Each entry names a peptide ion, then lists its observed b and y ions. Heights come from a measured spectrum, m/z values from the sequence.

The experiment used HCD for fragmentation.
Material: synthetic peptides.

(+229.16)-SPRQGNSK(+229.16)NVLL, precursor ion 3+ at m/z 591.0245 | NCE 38
• (132.102 20) [y1]
• (245.186 50) [y2]
• (285.682 75) [b3^2]
• (317.202 100) [b1]
• (349.711 15) [b4^2]
• (435.243 20) [b6^2]
• (478.759 10) [b7^2]
• (537.329 10) [y8^2]
• (657.388 10) [b8^2]
• (714.410 45) [b9^2]
• (727.936 80) [y11^2]
• (755.436 60) [b5]
• (763.944 30) [b10^2]
• (815.555 10) [y5]
• (869.479 5) [b6]
• (902.587 10) [y6]
• (1073.652 10) [y8]
• (1201.710 10) [y9]

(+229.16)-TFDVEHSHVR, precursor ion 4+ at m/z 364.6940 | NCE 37
• (175.119 46) [y1]
• (206.127 3) [y3^2]
• (212.451 1) [y5^3]
• (249.643 3) [y4^2]
• (274.187 21) [y2]
• (318.172 24) [y5^2]
• (331.218 100) [b1]
• (382.694 4) [y6^2]
• (411.246 29) [y3]
• (432.228 3) [y7^2]
• (478.286 36) [b2]
• (489.741 2) [y8^2]
• (498.278 85) [y4]
• (593.313 46) [b3]
• (635.337 23) [y5]
• (692.382 1) [b4]
• (764.380 10) [y6]

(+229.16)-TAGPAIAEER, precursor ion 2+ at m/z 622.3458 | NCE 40
• (175.119 91) [y1]
• (304.162 100) [y2]
• (331.218 40) [b1]
• (393.211 1) [y7^2]
• (402.255 32) [b2]
• (433.204 5) [y3]
• (459.276 43) [b3]
• (504.241 8) [y4]
• (556.329 4) [b4]
• (617.325 5) [y5]
• (627.366 87) [b5]
• (688.362 2) [y6]
• (740.450 36) [b6]
• (785.415 15) [y7]
• (811.488 22) [b7]
• (842.437 21) [y8]
• (913.474 25) [y9]
• (940.530 16) [b8]